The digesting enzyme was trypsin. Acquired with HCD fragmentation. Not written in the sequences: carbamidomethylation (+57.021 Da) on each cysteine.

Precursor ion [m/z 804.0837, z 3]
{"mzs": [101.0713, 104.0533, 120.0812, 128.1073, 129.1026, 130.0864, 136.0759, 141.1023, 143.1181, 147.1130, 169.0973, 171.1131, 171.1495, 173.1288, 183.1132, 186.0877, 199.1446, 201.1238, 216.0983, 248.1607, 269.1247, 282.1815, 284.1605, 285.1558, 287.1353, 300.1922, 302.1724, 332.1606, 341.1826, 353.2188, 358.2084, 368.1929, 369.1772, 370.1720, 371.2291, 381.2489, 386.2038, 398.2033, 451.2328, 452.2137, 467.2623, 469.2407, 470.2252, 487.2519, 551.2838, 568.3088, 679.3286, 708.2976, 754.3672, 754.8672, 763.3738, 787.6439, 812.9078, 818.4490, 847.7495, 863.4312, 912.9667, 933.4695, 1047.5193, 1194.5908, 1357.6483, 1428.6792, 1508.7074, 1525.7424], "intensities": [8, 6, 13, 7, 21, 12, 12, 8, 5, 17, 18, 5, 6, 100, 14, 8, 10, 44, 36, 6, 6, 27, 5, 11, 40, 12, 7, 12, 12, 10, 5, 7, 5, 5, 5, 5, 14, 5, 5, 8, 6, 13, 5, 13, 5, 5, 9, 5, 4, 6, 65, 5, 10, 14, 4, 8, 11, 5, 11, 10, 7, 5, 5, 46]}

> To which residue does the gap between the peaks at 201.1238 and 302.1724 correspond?
The gap amounts to 101.0486; the matching residue is threonine (T) at residue mass 101.0477.

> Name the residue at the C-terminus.
Lysine, written K.

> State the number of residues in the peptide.
Its length is 22 residues.

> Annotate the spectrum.
147.11  y1 +K
248.16  y2 +T
818.45  y7
933.47  y8 +D
1047.52  y9 +N
1194.59  y10 +F
1357.65  y11 +Y
679.33  y11++
1428.68  y12 +A
1525.74  y13 +P
763.37  y13++
812.91  y14++ +V
863.43  y15++ +T
912.97  y16++ +V
201.12  b2 +TV
302.17  b3 +T
487.25  b5 +NA
129.10  y1-H2O
130.09  y1-NH3
1508.71  y13-NH3
754.37  y13-H2O++
754.87  y13-NH3++
183.11  b2-H2O
284.16  b3-H2O
398.20  b4-H2O
469.24  b5-H2O
470.23  b5-NH3
568.31  b6-H2O
173.13  a2
141.10  int PA-CO
143.12  int AV-CO
169.10  int PA
171.11  int AV
171.15  int VV-CO
186.09  int NA
199.14  int VV
216.10  int TN
269.12  int TNA-H2O
282.18  int VVT-H2O
285.16  int NAV
287.14  int TNA
300.19  int VVT
332.16  int PAY
371.23  int AVVT
386.20  int VTNA
708.30  int PAYFND
101.07  imm(Q)
120.08  imm(F)
136.08  imm(Y)

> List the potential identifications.
TVTNAVVTVPAYFNDSQRQATK (prob. 0.99)

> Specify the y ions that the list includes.
y1, y2, y7, y8, y9, y10, y11, y12, y13, y14, y15 and y16.

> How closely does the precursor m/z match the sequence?
The error is +0.2 ppm relative to the theoretical m/z of 804.0836.

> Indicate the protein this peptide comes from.
Heat shock cognate 71 kDa protein (Hspa8, P63017), residues 138 to 159.

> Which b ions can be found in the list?
b2, b3 and b5.